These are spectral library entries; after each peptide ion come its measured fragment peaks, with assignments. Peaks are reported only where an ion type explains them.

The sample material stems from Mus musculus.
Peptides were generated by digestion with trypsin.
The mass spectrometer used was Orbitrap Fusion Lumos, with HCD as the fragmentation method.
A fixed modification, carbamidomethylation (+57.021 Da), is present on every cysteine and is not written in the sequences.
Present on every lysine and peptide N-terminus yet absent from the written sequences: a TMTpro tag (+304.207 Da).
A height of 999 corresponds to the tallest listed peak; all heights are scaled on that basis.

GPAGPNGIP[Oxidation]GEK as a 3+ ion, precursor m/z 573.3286
1) 143.081, 55 "internal P[Oxidation]G-CO"
2) 171.076, 111 "internal P[Oxidation]G"
3) 212.103, 130 "internal PN"
4) 269.124, 174 "internal GPN"
5) 300.119, 43 "internal P[Oxidation]GE"
6) 305.214, 125 "intact tag"
7) 326.146, 52 "internal GPNG"
8) 362.236, 136 "b1"
9) 366.714, 35 "y4-H2O++"
10) 375.719, 419 "y4++"
11) 451.320, 327 "y1"
12) 502.330, 88 "a3"
13) 530.325, 399 "b3"
14) 562.352, 28 "y2-H2O"
15) 580.362, 146 "y2"
16) 587.346, 674 "b4"
17) 637.383, 254 "y3"
18) 750.430, 999 "y4"
19) 798.441, 104 "b6"
20) 827.468, 35 "a7"
21) 855.463, 475 "b7"
22) 940.551, 82 "a8"
23) 968.546, 88 "b8"
Match confidence: good, 90%

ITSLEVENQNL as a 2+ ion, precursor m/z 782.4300
1) 229.118, 196 "y2-NH3"
2) 305.214, 425 "intact tag"
3) 390.303, 106 "a1"
4) 418.298, 418 "b1"
5) 519.345, 203 "b2"
6) 588.367, 177 "b3-H2O"
7) 606.377, 365 "b3"
8) 691.467, 64 "a4"
9) 701.452, 106 "b4-H2O"
10) 719.460, 340 "b4"
11) 820.509, 101 "a5"
12) 848.503, 999 "b5"
13) 947.571, 197 "b6"
14) 1076.613, 107 "b7"
Match confidence: firm, 99%

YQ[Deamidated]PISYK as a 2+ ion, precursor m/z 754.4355
1) 136.075, 290 "Y immonium"
2) 305.214, 376 "intact tag"
3) 440.282, 142 "a1"
4) 451.319, 999 "y1"
5) 468.277, 358 "b1"
6) 569.325, 110 "a2"
7) 597.320, 482 "b2"
8) 614.382, 165 "y2"
9) 694.371, 75 "b3"
10) 701.414, 415 "y3"
11) 779.461, 86 "a4"
12) 807.456, 189 "b4"
13) 894.486, 86 "b5"
14) 911.550, 478 "y5"
15) 1040.592, 76 "y6"
Match confidence: firm, 99%